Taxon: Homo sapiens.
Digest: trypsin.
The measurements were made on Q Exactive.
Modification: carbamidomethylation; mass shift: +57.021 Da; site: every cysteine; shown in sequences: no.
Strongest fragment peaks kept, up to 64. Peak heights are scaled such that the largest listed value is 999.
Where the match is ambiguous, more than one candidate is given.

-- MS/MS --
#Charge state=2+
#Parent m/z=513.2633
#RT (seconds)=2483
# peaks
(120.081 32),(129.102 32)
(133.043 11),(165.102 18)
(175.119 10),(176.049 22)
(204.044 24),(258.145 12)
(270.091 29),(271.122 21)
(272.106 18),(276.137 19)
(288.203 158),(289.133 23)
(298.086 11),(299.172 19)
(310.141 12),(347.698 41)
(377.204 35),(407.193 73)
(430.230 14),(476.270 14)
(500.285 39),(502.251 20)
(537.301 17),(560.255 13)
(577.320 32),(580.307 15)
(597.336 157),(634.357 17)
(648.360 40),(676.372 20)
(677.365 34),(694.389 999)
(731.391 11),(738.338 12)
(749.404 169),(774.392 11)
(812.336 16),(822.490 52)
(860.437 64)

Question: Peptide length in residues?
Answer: It contains 8 residues.

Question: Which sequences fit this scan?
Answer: (carb)-CKPPPDIR (0.90)

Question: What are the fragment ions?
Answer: 133.043: immonium C(cam); 175.119: y1+; 176.049: a1+; 204.044: b1+; 288.203: y2+; 299.172: y5++; 310.141: int PPD; 347.698: y6++; 407.193: int PPPD; 500.285: y4+; 580.307: y5-NH3+; 597.336: y5+; 676.372: y6-H2O+; 677.365: y6-NH3+; 694.389: y6+; 822.490: y7+

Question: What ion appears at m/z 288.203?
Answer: The ion at m/z 288.203 is y2+, corresponding to the last 2 residues (IR), charge 1+.

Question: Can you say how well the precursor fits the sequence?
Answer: Computed m/z 513.2635, giving -0.3 ppm error.